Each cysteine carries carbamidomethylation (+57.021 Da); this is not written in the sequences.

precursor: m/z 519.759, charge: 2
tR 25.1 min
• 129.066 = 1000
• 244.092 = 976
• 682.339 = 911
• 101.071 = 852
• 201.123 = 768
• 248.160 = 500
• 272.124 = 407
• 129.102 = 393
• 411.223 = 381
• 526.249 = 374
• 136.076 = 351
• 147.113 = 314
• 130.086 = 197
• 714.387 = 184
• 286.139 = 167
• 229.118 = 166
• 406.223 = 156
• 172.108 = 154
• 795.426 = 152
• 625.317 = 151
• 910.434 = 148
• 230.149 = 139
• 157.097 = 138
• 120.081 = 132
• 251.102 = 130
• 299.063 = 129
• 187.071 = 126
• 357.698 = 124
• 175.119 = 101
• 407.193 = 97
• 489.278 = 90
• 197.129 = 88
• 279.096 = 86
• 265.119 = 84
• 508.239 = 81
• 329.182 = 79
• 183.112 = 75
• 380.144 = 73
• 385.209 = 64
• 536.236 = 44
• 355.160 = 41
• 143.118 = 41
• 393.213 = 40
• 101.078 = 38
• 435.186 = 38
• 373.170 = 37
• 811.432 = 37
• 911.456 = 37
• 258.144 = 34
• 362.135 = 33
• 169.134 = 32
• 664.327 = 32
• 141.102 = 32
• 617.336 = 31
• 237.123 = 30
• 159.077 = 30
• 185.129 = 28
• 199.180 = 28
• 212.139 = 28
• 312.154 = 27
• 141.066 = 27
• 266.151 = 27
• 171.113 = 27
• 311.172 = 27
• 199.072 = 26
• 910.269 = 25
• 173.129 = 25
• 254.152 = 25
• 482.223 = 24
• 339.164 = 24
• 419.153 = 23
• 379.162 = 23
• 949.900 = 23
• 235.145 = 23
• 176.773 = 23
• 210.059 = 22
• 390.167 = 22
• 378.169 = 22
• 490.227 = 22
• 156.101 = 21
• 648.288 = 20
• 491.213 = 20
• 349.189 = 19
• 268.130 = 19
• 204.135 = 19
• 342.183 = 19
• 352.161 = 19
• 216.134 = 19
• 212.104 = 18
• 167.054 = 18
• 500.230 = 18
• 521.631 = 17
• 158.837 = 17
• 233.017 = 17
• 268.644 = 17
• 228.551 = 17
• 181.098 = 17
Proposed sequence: GADLGVDYTK [99%]
Modified residues: none; Formula: C45H71N11O17; Intensity explained: 77%; Bonds covered: 8 of 9; Protein: Uncharacterized protein (PHATRDRAFT_50236, B7GDE6); Order not fixed by the main ion series: G1-A2
Annotation: 101.07 a2, 129.07 b2, 129.10 y1-H2O, 130.09 y1-NH3, 136.08 Y immonium, 143.12 internal LG-CO, 147.11 y1, 157.10 internal GV, 159.08 internal AD-CO, 171.11 internal LG, 187.07 internal AD, 201.12 internal DL-CO, 229.12 internal DL, 230.15 y2-H2O, 237.12 internal YT-CO, 244.09 b3, 248.16 y2, 251.10 internal DY-CO, 265.12 internal YT, 272.12 internal GVD, 279.10 internal DY, 286.14 internal DLG, 339.16 b4-H2O, 362.14 internal DYT-H2O, 380.14 internal DYT, 385.21 internal DLGV, 393.21 y3-H2O, 411.22 y3, 435.19 internal GVDY, 508.24 y4-H2O, 526.25 y4, 625.32 y5, 664.33 y6-H2O, 682.34 y6, 795.43 y7

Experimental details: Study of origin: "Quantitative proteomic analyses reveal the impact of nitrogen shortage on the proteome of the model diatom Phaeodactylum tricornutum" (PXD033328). Organism(s): Phaeodactylum tricornutum. Sample details: strain: Pt1 CCMP2561; material: cells; time: 7 days. Proteolytic enzyme: trypsin. Spectra were recorded on Q Exactive HF using HCD fragmentation.